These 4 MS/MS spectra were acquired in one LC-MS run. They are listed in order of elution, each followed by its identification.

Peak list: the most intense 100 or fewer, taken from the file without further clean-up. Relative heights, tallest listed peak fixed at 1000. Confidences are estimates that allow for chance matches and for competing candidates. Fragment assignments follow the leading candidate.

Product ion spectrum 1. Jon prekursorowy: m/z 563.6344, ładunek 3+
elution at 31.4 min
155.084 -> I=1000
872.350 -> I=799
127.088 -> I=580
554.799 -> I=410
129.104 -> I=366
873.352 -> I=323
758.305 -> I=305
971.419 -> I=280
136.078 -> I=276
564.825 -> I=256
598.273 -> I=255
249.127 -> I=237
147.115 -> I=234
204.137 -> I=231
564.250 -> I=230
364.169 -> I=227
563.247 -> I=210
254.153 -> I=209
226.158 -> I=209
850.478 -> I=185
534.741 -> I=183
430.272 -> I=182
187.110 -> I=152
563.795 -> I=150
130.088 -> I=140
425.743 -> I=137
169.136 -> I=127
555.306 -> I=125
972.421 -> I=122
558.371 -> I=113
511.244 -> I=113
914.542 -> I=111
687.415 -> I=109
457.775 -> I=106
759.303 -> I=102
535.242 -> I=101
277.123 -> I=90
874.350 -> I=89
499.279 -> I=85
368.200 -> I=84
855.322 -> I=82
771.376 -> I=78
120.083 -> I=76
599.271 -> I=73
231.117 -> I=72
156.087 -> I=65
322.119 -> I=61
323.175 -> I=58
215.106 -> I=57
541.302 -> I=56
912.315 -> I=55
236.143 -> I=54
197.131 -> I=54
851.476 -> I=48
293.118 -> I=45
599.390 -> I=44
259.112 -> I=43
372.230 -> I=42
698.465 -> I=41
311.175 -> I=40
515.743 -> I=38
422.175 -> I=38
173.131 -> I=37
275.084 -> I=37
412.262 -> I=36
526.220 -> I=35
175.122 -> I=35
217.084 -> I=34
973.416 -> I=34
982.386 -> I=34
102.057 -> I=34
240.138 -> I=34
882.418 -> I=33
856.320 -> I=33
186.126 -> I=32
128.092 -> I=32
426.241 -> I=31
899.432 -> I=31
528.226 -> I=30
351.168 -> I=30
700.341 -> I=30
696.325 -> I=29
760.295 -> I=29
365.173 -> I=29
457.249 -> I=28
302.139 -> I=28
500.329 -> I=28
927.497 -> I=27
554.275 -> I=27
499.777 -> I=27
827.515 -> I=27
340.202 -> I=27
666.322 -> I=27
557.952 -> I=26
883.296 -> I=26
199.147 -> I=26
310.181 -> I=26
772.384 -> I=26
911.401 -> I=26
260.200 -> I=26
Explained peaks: 129.10 = y1-H2O | 136.08 = imm Y | 147.12 = y1 | 130.09 = y1-NH3 | 771.38 = y6 | 120.08 = imm F | 102.06 = imm E | 882.42 = y7-NH3 | 899.43 = y7 | 700.34 = y5 | 457.25 = y3 | 666.32 = y11^2+ | 557.95 = p-NH3^3+ | 310.18 = y2 | 772.38 = y6 isotope
Possible peptides:
1. KTKPYTAQANEFYK | high
Residues whose order the peaks leave open: K1-K3, P4-A7, N10-E11
Another precursor seems to contribute: GPVNC[Carbamidomethyl]SFC[Carbamidomethyl]GK, 2+, precursor 563.25. Ions: 155.08 = b2 | 204.14 = y2 | 254.15 = b3 | 364.17 = y3 | 368.20 = b4 | 528.23 = b5 | 598.27 = y5 | 758.31 = y6 | 872.35 = y7 | 971.42 = y8

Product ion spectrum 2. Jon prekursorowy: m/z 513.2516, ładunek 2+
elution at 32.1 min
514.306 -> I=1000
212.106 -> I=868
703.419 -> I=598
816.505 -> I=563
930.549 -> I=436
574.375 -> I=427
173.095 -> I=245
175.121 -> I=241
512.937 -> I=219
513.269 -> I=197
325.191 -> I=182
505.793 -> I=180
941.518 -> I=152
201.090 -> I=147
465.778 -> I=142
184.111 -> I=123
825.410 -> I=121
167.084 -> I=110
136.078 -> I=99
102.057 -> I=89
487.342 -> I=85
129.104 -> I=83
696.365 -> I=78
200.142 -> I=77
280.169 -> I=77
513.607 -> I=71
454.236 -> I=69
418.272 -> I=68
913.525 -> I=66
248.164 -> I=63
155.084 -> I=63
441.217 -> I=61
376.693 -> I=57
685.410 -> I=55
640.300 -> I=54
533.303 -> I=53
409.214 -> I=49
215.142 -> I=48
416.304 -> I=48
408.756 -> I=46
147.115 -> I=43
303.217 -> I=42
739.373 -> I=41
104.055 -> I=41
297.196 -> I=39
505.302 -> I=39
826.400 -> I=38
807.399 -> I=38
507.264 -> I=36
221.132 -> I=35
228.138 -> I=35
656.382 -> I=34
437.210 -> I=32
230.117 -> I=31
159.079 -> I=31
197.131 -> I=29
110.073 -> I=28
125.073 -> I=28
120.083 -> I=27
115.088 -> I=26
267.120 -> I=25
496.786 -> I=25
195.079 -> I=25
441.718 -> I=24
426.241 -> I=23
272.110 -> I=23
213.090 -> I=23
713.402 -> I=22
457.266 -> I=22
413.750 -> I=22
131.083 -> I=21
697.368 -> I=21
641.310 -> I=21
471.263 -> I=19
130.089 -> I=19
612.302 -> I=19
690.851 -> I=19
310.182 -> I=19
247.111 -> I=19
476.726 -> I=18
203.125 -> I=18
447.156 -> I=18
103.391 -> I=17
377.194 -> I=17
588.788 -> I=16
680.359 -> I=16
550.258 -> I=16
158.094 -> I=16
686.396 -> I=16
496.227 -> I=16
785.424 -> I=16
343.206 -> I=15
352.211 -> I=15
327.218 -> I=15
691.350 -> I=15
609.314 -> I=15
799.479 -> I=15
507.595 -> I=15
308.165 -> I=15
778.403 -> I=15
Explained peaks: 173.10 = a2 | 201.09 = b2 | 825.41 = y7 | 136.08 = imm Y | 102.06 = imm E | 129.10 = y1-H2O | 696.37 = y6 | 418.27 = y4 | 248.16 = y2 | 533.30 = y5 | 147.12 = y1 | 807.40 = y7-H2O | 697.37 = y6 isotope | 130.09 = y1-NH3
Possible peptides:
1. AEEYDGLTK | high
Residues whose order the peaks leave open: A1-E2, G6-L7

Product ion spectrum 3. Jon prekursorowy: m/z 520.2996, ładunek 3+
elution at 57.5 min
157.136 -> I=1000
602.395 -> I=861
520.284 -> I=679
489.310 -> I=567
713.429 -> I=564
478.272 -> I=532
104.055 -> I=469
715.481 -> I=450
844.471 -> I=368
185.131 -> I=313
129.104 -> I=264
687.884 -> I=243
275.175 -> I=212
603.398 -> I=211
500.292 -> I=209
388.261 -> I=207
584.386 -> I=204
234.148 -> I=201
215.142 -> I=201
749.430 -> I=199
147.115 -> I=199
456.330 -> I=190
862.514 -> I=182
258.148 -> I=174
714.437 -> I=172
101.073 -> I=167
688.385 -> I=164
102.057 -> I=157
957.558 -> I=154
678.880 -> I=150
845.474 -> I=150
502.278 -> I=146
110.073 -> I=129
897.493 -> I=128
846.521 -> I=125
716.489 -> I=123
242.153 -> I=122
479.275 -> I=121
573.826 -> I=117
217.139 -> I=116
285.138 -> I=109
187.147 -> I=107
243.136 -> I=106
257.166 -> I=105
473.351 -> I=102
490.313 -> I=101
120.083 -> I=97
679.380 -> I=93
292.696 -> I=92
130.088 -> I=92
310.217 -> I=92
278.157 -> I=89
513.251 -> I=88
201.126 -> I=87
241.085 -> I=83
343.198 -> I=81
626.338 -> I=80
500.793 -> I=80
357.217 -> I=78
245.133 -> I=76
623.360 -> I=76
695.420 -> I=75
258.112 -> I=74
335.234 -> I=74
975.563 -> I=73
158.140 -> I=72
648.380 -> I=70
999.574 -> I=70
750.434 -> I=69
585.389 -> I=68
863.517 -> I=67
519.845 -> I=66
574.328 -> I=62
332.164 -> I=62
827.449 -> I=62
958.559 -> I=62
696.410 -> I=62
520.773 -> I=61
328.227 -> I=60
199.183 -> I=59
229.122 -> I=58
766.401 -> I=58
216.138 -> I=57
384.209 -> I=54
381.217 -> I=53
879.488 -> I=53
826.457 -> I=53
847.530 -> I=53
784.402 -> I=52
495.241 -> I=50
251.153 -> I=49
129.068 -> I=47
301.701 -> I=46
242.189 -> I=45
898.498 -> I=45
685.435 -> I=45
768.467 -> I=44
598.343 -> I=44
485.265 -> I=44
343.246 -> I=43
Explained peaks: 157.14 = a2 | 478.27 = y4 | 185.13 = b2 | 129.10 = y1-H2O | 687.88 = y12^2+ | 500.29 = y9^2+ | 234.15 = y2 | 749.43 = y7 | 147.12 = y1 | 862.51 = y8 | 688.39 = y12^2+ isotope | 102.06 = imm E | 678.88 = y12-H2O^2+ | 110.07 = imm H | 479.28 = y4 isotope | 573.83 = y10^2+ | 120.08 = imm F | 679.38 = y12-H2O^2+ isotope | 130.09 = y1-NH3 | 513.25 = EVFH internal | 500.79 = y9^2+ isotope | 623.36 = y11^2+ | 158.14 = a2 isotope | 648.38 = y6 | 999.57 = y9 | 750.43 = y7 isotope | 863.52 = y8 isotope | 574.33 = y10^2+ isotope | 332.16 = PFS internal | 216.14 = y2-H2O | 384.21 = VFH internal | 381.22 = y3
Possible peptides:
1. ALEVFHLTGIPFSK | very high
Residues whose order the peaks leave open: A1-L2, G9-I10
Another precursor seems to contribute: KLTIQEMILTLQK, 3+, precursor 520.32. Ions: 242.19 = b2 | 275.18 = y2 | 388.26 = y3 | 489.31 = y4 | 584.39 = b5 | 602.40 = y5 | 713.43 = b6 | 715.48 = y6 | 844.47 = b7 | 846.52 = y7 | 957.56 = b8 | 975.56 = y8

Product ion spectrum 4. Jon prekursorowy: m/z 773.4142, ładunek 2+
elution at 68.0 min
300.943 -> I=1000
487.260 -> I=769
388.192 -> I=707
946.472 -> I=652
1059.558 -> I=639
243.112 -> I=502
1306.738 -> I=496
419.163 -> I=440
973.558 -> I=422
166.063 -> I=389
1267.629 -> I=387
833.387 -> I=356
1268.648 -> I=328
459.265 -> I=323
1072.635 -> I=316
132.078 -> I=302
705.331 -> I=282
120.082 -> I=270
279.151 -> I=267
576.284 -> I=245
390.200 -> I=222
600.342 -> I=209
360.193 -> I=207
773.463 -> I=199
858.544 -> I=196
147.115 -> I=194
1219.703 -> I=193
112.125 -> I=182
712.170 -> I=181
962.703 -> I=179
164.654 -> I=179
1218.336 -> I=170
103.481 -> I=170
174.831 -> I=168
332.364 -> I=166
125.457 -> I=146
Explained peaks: 487.26 = b4 | 388.19 = b3 | 946.47 = y7 | 1059.56 = y8 | 833.39 = y6 | 459.27 = a4 | 705.33 = y5 | 576.28 = y4 | 390.20 = y3 | 600.34 = b5 | 360.19 = a3 | 147.12 = y1
Possible peptides:
1. [Gln->pyro-Glu]-QYLVLLQEWNEK | very high
Residues whose order the peaks leave open: Q1-L3, N10-E11

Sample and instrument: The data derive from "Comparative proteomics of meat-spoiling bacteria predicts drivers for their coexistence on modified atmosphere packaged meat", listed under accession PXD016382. Sample details: material: bacterial cells; medium: meat simulation medium; time: exponential growth phase. The enzyme used for digestion was trypsin. These are HCD spectra acquired on Q Exactive HF-X.